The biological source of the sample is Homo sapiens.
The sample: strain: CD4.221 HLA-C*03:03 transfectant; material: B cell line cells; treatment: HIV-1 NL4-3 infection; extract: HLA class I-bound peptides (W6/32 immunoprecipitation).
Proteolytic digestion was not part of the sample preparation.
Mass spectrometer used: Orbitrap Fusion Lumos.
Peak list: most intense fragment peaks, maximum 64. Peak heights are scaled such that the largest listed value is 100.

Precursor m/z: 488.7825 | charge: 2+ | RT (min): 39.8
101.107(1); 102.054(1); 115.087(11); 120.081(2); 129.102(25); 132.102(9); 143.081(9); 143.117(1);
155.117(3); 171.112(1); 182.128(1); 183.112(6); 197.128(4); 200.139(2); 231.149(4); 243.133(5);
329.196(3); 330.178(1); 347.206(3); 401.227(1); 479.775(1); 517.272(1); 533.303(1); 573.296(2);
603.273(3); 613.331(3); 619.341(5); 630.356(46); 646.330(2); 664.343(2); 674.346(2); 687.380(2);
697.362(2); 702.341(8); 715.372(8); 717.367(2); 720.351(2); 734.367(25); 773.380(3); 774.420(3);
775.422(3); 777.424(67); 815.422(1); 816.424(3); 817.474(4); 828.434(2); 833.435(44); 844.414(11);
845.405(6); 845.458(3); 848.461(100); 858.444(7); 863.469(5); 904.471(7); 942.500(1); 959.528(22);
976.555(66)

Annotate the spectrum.
- y1, 132.102
- y5, 533.303
- y6, 630.356
- y7, 777.424
- y8, 848.461
- b2, 200.139
- b3, 347.206
- b7, 774.420
- b8, 845.458
- y6-NH3, 613.331
- b2-H2O, 182.128
- b2-NH3, 183.112
- b3-H2O, 329.196
- b3-NH3, 330.178
- b8-NH3, 828.434
- a1, 101.107
- precursor-H2O(2+), 479.775
- precursor, 976.555
- FPR internal, 401.227
- imm. F, 120.081

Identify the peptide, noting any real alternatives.
KAFPRSSAL [99%]
Likely interfering peptide: AAVDRTTEL (2+), giving b2 143.081, y5 619.341, b7 715.372, y6 734.367, y7 833.435, b8 844.414, y8 904.471